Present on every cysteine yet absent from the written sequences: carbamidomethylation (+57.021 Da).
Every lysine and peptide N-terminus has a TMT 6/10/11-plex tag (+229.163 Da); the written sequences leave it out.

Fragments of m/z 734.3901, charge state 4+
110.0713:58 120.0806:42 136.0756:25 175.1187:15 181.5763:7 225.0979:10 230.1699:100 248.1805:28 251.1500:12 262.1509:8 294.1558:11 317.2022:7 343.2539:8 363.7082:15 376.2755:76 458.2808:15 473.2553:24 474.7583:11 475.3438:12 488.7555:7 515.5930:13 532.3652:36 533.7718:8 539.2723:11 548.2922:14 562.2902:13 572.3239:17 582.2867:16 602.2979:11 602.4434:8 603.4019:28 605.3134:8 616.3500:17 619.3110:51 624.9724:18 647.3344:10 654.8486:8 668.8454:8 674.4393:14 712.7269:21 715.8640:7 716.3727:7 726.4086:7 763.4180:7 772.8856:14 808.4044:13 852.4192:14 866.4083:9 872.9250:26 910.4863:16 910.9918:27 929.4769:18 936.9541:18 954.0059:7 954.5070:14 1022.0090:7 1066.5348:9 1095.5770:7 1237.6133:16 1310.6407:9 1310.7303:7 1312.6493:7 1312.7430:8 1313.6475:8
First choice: NEVLEDHVQHNAEQLGAFAAGVK [0.99]
Modified residues: only the fixed ones; Formula: C123[13C]8H206N34[15N]2O40; Monoisotopic mass: 2933.5401 Da; Error: -3.0 ppm; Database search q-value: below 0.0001; Taxon: Mus musculus; Neutral mass: 2933.531 Da
Fragment matches: y1 (376.28), y2 (475.34), y3 (532.37), y4 (603.40), y5 (674.44), b2 (473.26), b3 (572.32), b6 (929.48), b7 (1066.53), b7++ (533.77), b9++ (647.33), b10++ (715.86), b11++ (772.89), b11+++ (515.59), b12++ (808.40), b12+++ (539.27), b13++ (872.93), b13+++ (582.29), b14++ (936.95), b14+++ (624.97), b16++ (1022.01), H immonium (110.07), F immonium (120.08), whole tag (230.17)

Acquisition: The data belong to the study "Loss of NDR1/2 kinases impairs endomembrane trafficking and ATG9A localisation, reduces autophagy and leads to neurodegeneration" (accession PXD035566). Derived from Mus musculus. Recorded for this sample: strain: C57BL/6J background; material: hippocampus; time: postnatal day 20; extract: total proteome (phospho-enrichment flow-through), high-pH reversed-phase fraction; tmt mix: 5 control and 5 Ndr1/2 double knockout hippocampi; fraction: high-pH fraction 4. The proteins were cleaved with trypsin. The instrument in this experiment was Orbitrap Eclipse; ions were fragmented by HCD.